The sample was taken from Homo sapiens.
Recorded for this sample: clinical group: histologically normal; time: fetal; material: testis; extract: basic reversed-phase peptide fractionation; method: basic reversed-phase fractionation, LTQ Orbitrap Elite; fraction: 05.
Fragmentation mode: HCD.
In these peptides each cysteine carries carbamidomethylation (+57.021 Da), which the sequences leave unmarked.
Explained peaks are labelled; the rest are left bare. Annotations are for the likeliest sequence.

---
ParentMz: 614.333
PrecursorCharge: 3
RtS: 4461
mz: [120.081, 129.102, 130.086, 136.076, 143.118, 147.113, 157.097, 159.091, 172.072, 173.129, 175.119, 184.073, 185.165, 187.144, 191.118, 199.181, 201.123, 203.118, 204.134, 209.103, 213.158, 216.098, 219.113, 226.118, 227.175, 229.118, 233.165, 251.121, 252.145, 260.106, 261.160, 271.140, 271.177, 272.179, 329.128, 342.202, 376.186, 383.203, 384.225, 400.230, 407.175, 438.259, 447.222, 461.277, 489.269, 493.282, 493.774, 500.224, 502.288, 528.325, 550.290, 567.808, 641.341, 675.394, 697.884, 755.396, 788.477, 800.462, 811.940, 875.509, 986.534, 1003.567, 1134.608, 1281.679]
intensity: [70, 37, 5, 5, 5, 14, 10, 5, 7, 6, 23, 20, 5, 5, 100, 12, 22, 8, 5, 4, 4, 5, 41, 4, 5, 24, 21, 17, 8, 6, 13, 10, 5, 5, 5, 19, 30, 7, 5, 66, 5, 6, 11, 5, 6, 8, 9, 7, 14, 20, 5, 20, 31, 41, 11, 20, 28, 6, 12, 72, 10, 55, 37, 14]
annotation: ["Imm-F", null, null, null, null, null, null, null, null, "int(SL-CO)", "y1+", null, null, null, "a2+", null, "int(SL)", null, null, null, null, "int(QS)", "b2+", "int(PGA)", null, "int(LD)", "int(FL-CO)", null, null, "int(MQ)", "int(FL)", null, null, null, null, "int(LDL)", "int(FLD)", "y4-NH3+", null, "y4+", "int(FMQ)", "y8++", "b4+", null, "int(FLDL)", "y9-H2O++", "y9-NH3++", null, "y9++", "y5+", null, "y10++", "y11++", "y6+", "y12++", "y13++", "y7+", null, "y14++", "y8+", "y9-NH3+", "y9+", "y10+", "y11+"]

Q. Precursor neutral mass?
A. 1839.977 Da, calculated as (m/z − 1.00728) × 3.

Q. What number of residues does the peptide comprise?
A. A total of 16 residues.

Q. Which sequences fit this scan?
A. AFLDLFMQSLFKPGAR - secure, 99%

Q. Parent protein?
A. Negative elongation factor C/D (NELFCD, Q8IXH7), residues 332 to 347.